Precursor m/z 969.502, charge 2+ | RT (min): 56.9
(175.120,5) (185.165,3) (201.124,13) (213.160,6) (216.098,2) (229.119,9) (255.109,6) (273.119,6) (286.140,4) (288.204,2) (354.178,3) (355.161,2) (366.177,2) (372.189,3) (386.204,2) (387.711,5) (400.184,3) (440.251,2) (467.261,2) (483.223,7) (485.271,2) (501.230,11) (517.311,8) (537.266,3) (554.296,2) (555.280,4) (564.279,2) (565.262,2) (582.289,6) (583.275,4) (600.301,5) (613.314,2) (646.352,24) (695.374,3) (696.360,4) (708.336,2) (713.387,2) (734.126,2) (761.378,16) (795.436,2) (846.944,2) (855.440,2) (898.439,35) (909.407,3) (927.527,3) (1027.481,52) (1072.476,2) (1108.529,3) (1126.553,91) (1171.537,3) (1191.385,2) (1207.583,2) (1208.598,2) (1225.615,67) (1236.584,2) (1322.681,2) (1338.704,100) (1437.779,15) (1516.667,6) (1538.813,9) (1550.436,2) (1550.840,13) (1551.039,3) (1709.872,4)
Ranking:
1. DIGNTVLVVEHDEQTLR (confidence 99%)
Chemical formula: C82H136N24O30
Calculated mass: 1936.9854 Da
Bond coverage: 14 of 16
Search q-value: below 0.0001
Protein match: UvrABC system protein A (uvrA, A0A0B7GW84)
Neutral mass: 1936.989 Da
Annotation: 1338.704: y11+ | 1126.553: y9+ | 1225.615: y10+ | 1027.481: y8+ | 898.439: y7+ | 646.352: y5+ | 761.378: y6+ | 1437.779: y12+ | 201.124: a2+ | 501.230: b5+ | 1538.813: y13+ | 229.119: b2+ | 517.311: y4+ | 483.223: b5-H2O+ | 582.289: b6-H2O+ | 273.119: int GNT | 213.160: int VL | 255.109: int GNT-H2O | 600.301: b6+ | 175.120: y1+ | 1709.872: y15+ | 696.360: b7-NH3+ | 583.275: b6-NH3+ | 286.140: b3+ | 185.165: int VL-CO | 695.374: b7-H2O+ | 372.189: a4+ | 400.184: b4+ | 1208.598: y10-NH3+ | 613.314: y10++ | 216.098: int NT | 713.387: b7+ | 386.204: int IGNT | 366.177: int VEH | 855.440: y15++ | 288.204: y2+

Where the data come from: The sample: organism: Treponema phagedenis; material: cell pellet. Cleavage enzyme: trypsin. The peptides were measured on Q Exactive.